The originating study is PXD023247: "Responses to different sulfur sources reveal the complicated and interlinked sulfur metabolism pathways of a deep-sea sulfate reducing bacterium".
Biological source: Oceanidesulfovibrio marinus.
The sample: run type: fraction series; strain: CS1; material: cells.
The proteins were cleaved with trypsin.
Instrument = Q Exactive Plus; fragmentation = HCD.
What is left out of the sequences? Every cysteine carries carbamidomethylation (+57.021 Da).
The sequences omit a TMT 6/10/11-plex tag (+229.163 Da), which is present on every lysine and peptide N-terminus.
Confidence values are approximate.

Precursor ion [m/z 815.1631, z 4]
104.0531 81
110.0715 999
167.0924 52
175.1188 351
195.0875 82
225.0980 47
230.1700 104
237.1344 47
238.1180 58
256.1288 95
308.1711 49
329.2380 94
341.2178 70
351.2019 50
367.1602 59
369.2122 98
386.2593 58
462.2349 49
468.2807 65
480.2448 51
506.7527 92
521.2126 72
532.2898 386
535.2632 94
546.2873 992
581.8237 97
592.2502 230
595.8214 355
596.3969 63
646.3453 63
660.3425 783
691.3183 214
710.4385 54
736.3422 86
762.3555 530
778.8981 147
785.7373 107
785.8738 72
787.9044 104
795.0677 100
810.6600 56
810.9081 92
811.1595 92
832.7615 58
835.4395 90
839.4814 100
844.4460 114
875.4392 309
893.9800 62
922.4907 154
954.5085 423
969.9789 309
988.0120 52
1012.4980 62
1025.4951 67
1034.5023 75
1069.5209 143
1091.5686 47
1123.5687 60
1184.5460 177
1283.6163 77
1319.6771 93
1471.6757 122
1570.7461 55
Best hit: VGPLNEDHVEPGTIVGMVDGHLAVACADR
Reliability: firm, 99%
Not ruled out: none found
Calculated mass: 3256.6172 Da | Intensity explained: 90% | Bonds covered: 23 of 28 | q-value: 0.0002 | Protein match: Methionyl-tRNA formyltransferase (fmt, A0A6P1ZLD5) | Position in protein: 251-279 | Organism: Oceanidesulfovibrio marinus | Precursor neutral mass: 3256.623 Da
Assignments:
175.1188	y1
521.2126	y4
592.2502	y5
691.3183	y6
762.3555	y7
875.4392	y8
1012.4980	y9
506.7527	y9^2
1069.5209	y10
535.2632	y10^2
1184.5460	y11
1283.6163	y12
1471.6757	y14
736.3422	y14^2
1570.7461	y15
785.8738	y15^2
969.9789	y19^2
1034.5023	y20^2
329.2380	b1
386.2593	b2
596.3969	b4
710.4385	b5
839.4814	b6
954.5085	b7
1091.5686	b8
546.2873	b8^2
595.8214	b9^2
1319.6771	b10
660.3425	b10^2
787.9044	b13^2
844.4460	b14^2
893.9800	b15^2
922.4907	b16^2
988.0120	b17^2
1123.5687	b20^2
795.0677	b21^3
832.7615	b22^3
1025.4951	y20-18^2
778.8981	b13-18^2
835.4395	b14-18^2
810.6600	precursor-18^4
810.9081	precursor-17^4
167.0924	int. GH-28
195.0875	int. GH
237.1344	int. HV
238.1180	int. PGT-18
256.1288	int. PGT
308.1711	int. GHL
369.2122	int. PGTI
468.2807	int. PGTIV
104.0531	imm(M)
110.0715	imm(H)
230.1700	cleaved tag
811.1595	precursor-17^4 iso1